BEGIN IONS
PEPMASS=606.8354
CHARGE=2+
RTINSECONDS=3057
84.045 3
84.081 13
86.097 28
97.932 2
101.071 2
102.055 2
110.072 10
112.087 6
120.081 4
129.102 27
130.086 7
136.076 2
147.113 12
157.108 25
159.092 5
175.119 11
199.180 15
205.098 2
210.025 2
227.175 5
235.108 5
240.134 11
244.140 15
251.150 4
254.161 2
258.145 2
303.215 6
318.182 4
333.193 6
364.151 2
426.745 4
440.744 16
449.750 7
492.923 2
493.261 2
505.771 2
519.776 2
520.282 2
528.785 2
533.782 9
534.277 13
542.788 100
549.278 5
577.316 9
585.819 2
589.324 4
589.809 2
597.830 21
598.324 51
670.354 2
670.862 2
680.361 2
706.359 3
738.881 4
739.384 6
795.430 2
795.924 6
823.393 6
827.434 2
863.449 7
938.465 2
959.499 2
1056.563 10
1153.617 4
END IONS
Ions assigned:
147.113: y1
333.193: y2
706.359: y5
1056.563: y8
528.785: y8²⁺
254.161: b2
440.744: b7²⁺
533.782: b8²⁺
129.102: y1-H2O
130.086: y1-NH3
519.776: y8-H2O²⁺
863.449: b7-NH3
597.830: prec-H2O²⁺
598.324: prec-NH3²⁺
84.045: imm E-H2O
84.081: imm K-NH3
102.055: imm E
112.087: imm R-NH3
120.081: imm F
159.092: imm W
520.282: y8-H2O²⁺+i
Proposed sequence: RPPRPFEWK (confidence 99%)
Modified residues: none; Calculated monoisotopic mass: 1211.6564 Da; Error: -0.1 ppm; Intensity explained: 37%; Backbone bonds with an ion: 5 of 8; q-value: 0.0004; Observed mass: 1211.656 Da; Order not fixed by the main ion series: P3-R4, P5-E7

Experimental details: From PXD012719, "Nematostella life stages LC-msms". The sample was obtained from Nematostella vectensis. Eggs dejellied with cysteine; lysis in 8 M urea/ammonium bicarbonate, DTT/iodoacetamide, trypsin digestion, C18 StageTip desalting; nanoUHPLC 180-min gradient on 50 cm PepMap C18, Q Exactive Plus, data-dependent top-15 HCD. Protein digestion was performed with trypsin. How were the ions fragmented? By HCD.